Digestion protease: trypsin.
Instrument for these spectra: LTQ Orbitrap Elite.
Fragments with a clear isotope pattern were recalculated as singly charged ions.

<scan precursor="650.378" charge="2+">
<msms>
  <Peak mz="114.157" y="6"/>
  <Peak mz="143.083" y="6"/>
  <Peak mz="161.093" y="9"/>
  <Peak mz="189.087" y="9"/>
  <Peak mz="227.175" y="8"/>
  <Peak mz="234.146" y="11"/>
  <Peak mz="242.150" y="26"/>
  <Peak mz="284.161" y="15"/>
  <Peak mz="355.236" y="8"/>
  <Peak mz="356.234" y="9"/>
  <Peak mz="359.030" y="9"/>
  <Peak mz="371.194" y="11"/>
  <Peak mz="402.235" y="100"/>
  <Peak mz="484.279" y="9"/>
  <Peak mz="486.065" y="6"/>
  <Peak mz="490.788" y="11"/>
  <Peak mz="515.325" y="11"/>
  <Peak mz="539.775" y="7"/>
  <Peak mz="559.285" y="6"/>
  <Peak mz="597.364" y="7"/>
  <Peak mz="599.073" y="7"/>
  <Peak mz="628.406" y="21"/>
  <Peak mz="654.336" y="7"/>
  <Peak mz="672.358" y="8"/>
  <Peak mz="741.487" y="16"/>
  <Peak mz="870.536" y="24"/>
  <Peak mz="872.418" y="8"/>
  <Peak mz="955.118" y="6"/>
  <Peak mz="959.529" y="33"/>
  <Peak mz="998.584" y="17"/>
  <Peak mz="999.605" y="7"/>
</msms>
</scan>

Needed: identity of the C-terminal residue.
K (lysine).

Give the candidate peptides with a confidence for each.
STIQEILIPASK (high)

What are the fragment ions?
y2	234.15
y4	402.24
y5	515.33
y6	628.41
y7	741.49
y8	870.54
y9	998.58
b2	189.09
b6	672.36
y9-H2O 2+	490.79
b3-H2O	284.16
a2	161.09
int IL	227.18
int IQ	242.15
int IQE	371.19
int IQEI	484.28